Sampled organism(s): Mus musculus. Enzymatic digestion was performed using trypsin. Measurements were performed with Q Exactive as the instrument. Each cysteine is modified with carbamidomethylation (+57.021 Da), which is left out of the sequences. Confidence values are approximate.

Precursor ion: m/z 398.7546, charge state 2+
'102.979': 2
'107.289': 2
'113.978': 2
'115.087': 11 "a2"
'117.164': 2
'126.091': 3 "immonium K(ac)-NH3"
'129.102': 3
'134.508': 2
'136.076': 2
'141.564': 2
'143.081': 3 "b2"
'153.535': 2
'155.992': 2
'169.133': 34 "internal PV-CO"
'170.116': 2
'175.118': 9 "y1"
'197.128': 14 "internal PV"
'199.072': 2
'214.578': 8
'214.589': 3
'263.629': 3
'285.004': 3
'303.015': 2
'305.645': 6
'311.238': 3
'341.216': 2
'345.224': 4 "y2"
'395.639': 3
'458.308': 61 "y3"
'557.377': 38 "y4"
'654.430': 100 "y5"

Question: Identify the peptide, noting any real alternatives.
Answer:
1. AAPVIK[Acetyl]R, 99%

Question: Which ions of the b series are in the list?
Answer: b2.

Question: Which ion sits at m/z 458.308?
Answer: Peak m/z 458.308 -> y3: the last 3 residues (IKR), charge 1+.

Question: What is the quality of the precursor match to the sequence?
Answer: Theory gives m/z 398.7556; the error is then -2.5 ppm.